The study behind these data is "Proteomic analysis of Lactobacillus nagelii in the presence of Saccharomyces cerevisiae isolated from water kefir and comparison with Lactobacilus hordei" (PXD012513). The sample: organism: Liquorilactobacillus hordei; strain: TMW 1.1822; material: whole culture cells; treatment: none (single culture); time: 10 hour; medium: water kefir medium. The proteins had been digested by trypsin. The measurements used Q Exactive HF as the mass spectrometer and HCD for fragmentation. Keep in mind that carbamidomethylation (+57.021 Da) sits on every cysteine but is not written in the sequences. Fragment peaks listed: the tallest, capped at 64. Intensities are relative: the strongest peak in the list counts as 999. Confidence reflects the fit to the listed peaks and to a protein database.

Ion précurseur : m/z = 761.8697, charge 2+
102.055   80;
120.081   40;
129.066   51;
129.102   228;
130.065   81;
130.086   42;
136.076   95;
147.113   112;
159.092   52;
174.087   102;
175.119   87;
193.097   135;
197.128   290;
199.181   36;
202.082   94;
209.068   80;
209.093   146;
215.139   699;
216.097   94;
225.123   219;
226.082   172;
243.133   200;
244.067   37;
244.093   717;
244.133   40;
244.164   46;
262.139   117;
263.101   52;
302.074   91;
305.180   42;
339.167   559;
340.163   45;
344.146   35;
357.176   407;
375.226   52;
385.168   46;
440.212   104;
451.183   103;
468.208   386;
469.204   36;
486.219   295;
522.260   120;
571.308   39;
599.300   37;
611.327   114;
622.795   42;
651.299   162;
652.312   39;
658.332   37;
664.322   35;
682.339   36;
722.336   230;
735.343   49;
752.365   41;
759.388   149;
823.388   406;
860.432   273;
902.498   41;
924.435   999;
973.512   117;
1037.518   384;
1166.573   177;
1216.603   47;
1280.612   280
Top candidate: EINELTTAEM(ox)LDK
Est. probability: 99%
Close rivals: none close
Chemical formula: C63H107N15O26S | Mass error: +1.1 ppm | Share of listed intensity explained: 77% | Taxon: Liquorilactobacillus hordei
Annotation:
102.055   80 "a1";
120.081   40 "none";
129.066   51 "none";
129.102   228 "y1-H2O";
130.065   81 "none";
130.086   42 "y1-NH3";
136.076   95 "none";
147.113   112 "y1";
159.092   52 "none";
174.087   102 "none";
175.119   87 "none";
193.097   135 "none";
197.128   290 "none";
199.181   36 "none";
202.082   94 "none";
209.068   80 "none";
209.093   146 "none";
215.139   699 "a2";
216.097   94 "internal NE-CO";
225.123   219 "b2-H2O";
226.082   172 "internal NE-H2O";
243.133   200 "b2";
244.067   37 "none";
244.093   717 "internal NE";
244.133   40 "y2-H2O";
244.164   46 "none";
262.139   117 "y2";
263.101   52 "none";
302.074   91 "none";
305.180   42 "none";
339.167   559 "b3-H2O";
340.163   45 "none";
344.146   35 "none";
357.176   407 "b3";
375.226   52 "y3";
385.168   46 "none";
440.212   104 "none";
451.183   103 "none";
468.208   386 "b4-H2O";
469.204   36 "none";
486.219   295 "b4";
522.260   120 "y4";
571.308   39 "a5";
599.300   37 "b5";
611.327   114 "none";
622.795   42 "none";
651.299   162 "y5";
652.312   39 "none";
658.332   37 "none";
664.322   35 "none";
682.339   36 "b6-H2O";
722.336   230 "y6";
735.343   49 "none";
752.365   41 "none";
759.388   149 "y7-CH4SO";
823.388   406 "y7";
860.432   273 "y8-CH4SO";
902.498   41 "none";
924.435   999 "y8";
973.512   117 "y9-CH4SO";
1037.518   384 "y9";
1166.573   177 "y10";
1216.603   47 "y11-CH4SO";
1280.612   280 "y11"